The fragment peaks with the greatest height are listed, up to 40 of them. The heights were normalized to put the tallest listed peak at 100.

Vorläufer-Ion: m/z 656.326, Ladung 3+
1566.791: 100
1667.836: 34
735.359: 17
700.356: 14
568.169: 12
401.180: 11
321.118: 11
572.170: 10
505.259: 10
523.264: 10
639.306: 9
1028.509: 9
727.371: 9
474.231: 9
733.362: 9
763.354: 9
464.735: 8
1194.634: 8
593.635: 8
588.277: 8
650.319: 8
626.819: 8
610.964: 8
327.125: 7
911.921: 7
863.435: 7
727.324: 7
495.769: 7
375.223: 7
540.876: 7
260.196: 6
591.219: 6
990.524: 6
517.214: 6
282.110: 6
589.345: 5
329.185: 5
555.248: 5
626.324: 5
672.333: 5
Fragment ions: 474.231 y4 | 1194.634 y10 | 626.324 y11^2 +G | 735.359 y13^2 +AF | 1566.791 y14 +P | 1667.836 y15 +T | 401.180 b4 | 650.319 p-H2O^3 | 329.185 TQV internal
Match: GNQTPAFGTQVTYKPSDR (confidence 90%)
Molecular formula: C85H131N25O29
Explained intensity: 45%
Cleavages seen: 6 of 17
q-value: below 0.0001
Protein: Putative beta-barrel porin-2, OmpL-like. bbp2 (SAMN05444388_11316, A0A1M5U5X5)
Order taken from the database: G1-Q3, A6-F7, T9-K14, P15-R18

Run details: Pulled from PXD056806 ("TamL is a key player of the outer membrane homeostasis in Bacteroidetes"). Source organism: Flavobacterium johnsoniae. Conditions of this sample: medium: CYE medium. Protease: trypsin. What were the spectra measured on? timsTOF Pro.